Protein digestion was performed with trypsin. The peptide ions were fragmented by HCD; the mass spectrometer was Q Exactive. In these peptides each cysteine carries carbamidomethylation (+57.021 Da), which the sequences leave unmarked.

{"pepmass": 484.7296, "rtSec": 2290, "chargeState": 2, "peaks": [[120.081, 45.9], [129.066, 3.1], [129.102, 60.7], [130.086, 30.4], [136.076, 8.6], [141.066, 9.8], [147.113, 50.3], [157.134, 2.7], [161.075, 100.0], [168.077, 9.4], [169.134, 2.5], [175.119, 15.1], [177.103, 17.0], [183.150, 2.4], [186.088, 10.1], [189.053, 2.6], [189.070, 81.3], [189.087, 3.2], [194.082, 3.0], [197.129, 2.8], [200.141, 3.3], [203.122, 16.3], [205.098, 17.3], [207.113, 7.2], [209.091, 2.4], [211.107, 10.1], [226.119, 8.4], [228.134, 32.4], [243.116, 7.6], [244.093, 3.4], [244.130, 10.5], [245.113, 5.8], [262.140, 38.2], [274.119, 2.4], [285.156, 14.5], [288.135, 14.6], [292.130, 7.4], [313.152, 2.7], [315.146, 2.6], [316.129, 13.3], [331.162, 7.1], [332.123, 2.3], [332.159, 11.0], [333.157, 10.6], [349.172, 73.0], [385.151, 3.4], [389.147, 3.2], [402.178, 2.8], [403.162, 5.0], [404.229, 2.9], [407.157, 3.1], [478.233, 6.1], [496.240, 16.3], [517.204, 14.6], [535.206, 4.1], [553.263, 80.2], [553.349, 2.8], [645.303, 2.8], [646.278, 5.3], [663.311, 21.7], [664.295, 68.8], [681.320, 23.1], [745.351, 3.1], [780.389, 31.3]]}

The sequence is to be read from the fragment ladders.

In neutral form, the 2+ precursor at m/z 484.7296 has a mass of 967.445 Da.

y ladder, read from the C-terminal end, beginning with water plus a proton (19.018):
y1 147.113: +128.095 = K
y2 262.140: +115.027 = D
y3 349.172: +87.032 = S
y4 496.240: +147.068 = F
y5 553.263: +57.023 = G
y6 681.320: +128.057 = Q
y7 780.389: +99.069 = V
Gap from the last y ion to MH+: 188.06 = tentatively G + M, or S + T, order unknown

b fragments, read from the N-terminus, starting with one proton (1.007):
b2 189.070: +188.063 = tentatively G + M, or S + T, order unknown
b3 288.135: +99.065 = V

That gives (188.063 Da)VQGFSDK; these steps do not settle the rest.

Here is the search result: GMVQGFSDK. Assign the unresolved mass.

188.063 Da is GM, whose residues add up to 188.062.
Peptide mass: 967.443 Da (calculated).

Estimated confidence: confident, 99%
What each peak is: immonium F 120.081, y1-H2O 129.102, y1-NH3 130.086, y1 147.113, a2 161.075, internal GF-CO 177.103, internal QG 186.088, b2 189.070, internal VQ-CO 200.141, internal GF 205.098, internal VQ 228.134, y2-H2O 244.130, y2-NH3 245.113, y2 262.140, internal GFS-H2O 274.119, internal VQG 285.156, b3 288.135, internal GFS 292.130, y3-H2O 331.162, y6-H2O 2+ 332.159, internal QGF 333.157, y3 349.172, internal GFSD 407.157, y4-H2O 478.233, y4 496.240, y5 553.263, y6-H2O 663.311, y6-NH3 664.295, y6 681.320, y7 780.389